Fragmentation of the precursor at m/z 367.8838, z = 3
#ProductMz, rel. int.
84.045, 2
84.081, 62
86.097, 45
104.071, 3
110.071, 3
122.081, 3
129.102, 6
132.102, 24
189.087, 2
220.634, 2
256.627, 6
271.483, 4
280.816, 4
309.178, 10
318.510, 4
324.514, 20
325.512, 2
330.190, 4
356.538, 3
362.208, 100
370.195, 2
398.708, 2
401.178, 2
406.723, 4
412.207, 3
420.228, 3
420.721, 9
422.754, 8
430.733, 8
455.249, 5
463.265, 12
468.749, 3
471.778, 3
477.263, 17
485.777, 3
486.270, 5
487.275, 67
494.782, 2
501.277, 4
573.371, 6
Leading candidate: KERDARTLL
Estimated confidence: 99%
Modifications: none; Molecular formula: C46H84N16O15; Theoretical neutral mass: 1100.6302 Da; Mass error: -0.6 ppm; Explained intensity: 75%; Cleavages seen: 4 of 8; Protein: Nucleolin (NCL, P19338); Protein positions: 388-396; Observed mass: 1100.630 Da
What each peak is:
132.102  y1
573.371  y5
422.754  y7 2+
487.275  y8 2+
485.777  b8 2+
256.627  b4-NH3 2+
370.195  b6-NH3 2+
420.228  b7-H2O 2+
420.721  b7-NH3 2+
477.263  b8-NH3 2+
362.208  precursor-NH3 3+
401.178  int(ERD)
84.045  immonium E-H2O
84.081  immonium K-NH3
86.097  immonium L/I

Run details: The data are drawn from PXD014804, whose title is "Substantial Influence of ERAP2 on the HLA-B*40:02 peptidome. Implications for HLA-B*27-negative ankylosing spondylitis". The sample material stems from Homo sapiens. The sample: strain: HMy2.C1R transfected with HLA-B*40:02; material: B lymphoblastoid cells; extract: HLA class I-bound peptides (W6/32 immunoaffinity, acid elution). No protease digestion was performed before the peptides were measured. The instrument in this experiment was Q Exactive; ions were fragmented by HCD.